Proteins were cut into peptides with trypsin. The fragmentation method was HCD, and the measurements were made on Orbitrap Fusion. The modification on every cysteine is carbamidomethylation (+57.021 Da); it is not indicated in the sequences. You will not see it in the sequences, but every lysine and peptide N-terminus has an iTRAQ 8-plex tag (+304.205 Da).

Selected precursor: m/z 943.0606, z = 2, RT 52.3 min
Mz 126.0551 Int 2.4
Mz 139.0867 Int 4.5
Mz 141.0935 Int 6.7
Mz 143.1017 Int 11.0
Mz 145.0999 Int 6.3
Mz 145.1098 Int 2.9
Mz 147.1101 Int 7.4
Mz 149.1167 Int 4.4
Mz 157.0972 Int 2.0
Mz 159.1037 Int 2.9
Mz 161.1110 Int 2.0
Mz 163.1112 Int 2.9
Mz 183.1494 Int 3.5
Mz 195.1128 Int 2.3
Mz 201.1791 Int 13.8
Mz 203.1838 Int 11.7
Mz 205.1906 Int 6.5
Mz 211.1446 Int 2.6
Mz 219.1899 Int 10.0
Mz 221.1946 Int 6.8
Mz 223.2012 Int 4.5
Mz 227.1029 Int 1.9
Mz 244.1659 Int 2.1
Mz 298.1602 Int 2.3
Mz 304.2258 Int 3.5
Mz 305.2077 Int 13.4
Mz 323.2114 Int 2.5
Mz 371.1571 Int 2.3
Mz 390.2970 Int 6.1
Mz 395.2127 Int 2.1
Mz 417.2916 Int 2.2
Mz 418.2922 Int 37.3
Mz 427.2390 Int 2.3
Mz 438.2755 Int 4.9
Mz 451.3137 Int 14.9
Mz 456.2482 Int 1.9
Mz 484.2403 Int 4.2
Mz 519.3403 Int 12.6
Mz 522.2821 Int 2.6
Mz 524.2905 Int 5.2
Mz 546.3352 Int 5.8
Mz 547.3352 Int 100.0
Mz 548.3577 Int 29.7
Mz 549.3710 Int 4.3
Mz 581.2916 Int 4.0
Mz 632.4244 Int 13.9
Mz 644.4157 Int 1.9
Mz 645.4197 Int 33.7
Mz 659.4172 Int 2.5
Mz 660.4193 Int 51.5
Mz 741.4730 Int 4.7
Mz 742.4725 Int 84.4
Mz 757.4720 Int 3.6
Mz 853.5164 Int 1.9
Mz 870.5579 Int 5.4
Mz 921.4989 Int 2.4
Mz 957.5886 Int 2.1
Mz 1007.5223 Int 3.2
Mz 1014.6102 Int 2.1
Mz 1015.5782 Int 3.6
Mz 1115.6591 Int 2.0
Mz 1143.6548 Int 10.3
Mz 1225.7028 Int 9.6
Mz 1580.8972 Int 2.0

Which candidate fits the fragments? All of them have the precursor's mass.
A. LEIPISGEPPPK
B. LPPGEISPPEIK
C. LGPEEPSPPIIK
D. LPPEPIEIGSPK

A
Counting the matched b and y ions gives 13 for A, 2 for B, 2 for C and 2 for D.

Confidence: 0.99
Labelled peaks: 547.3352 is b2, 742.4725 is y4, 660.4193 is b3, 418.2922 is b1, 645.4197 is y3, 451.3137 is y1, 632.4244 is a3, 519.3403 is a2, 1143.6548 is b8, 1225.7028 is y9, 390.2970 is a1, 870.5579 is b5, 484.2403 is PISGE internal, 581.2916 is PISGEP internal, 1015.5782 is y7, 757.4720 is b4, 183.1494 is IP-CO internal, 211.1446 is IP internal, 371.1571 is SGEP internal, 195.1128 is PP internal, 957.5886 is b6, 1014.6102 is b7, 1115.6591 is a8, 227.1029 is EP internal